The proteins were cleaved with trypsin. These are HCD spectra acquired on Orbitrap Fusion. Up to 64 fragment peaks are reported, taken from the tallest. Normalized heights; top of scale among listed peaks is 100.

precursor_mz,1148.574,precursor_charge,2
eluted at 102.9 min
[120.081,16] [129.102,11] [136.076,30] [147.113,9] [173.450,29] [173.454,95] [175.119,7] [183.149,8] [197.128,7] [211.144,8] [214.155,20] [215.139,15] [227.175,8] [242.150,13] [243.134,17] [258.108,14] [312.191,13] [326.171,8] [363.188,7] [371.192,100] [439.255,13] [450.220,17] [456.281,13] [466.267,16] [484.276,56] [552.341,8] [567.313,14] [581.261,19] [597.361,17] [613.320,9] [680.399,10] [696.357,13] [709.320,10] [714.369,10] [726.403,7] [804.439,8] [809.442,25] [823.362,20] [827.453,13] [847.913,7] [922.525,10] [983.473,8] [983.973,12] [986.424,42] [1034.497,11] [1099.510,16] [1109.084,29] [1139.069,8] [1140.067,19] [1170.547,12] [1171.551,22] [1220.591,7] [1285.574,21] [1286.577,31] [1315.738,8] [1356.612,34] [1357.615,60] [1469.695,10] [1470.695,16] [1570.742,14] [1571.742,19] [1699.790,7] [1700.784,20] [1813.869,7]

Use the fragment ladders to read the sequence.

The precursor ion (m/z 1148.574, charge 2+) has a neutral mass of 2295.133 Da.

y ladder (C-terminus first), start = water + proton (19.018):
y1 147.113: +128.095 = K
y3 363.188: +216.075 = a mass that would fit D + T, or E + S
y4 450.220: +87.032 = S
y5 581.261: +131.041 = M
y6 709.320: +128.059 = Q
y7 823.362: +114.042 = N
y8 986.424: +163.062 = Y
y9 1099.510: +113.086 = L/I
y10 1170.547: +71.037 = A
y11 1285.574: +115.027 = D
y12 1356.612: +71.038 = A
y13 1469.695: +113.083 = L/I
y14 1570.742: +101.047 = T
y15 1699.790: +129.048 = E
Step from the final y ion to the whole peptide (MH+): 596.35 = unidentified residues

b series, read from the N-terminus, beginning at a proton (1.007):
b2 243.134: +242.127 = a mass that would fit E + L/I, or K + N
b3 371.192: +128.058 = Q
b4 484.276: +113.084 = L/I
b5 597.361: +113.085 = L/I
b6 726.403: +129.042 = E
b7 827.453: +101.050 = T

From these steps alone: <gap 242.127>QLLETLADALYNQMS<gap 216.075>K. Read L as L or I.

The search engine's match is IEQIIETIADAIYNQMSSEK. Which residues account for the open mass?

IE accounts for the 242.127 gap (calc. 242.127).
SE accounts for the 216.075 gap (calc. 216.075).
Total: 2295.130 Da calculated, 2295.133 Da from the precursor.

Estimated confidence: very strong, 99%
Ions assigned:
371.19 → b3
484.28 → b4
986.42 → y8
1356.61 → y12
1286.58 → y11 13C
136.08 → imm Y
809.44 → b7-H2O
1285.57 → y11
214.16 → internal-QI-CO
823.36 → y7
1571.74 → y14 13C
1140.07 → parent-NH3^2+
581.26 → y5
243.13 → b2
597.36 → b5
450.22 → y4
1099.51 → y9
466.27 → b4-H2O
1470.70 → y13 13C
215.14 → a2
1570.74 → y14
258.11 → internal-EQ
242.15 → internal-QI
827.45 → b7
456.28 → a4
1170.55 → y10
129.10 → y1-H2O
922.53 → b8-H2O
709.32 → y6
1469.70 → y13
147.11 → y1
227.18 → internal-II
726.40 → b6
363.19 → y3
1699.79 → y15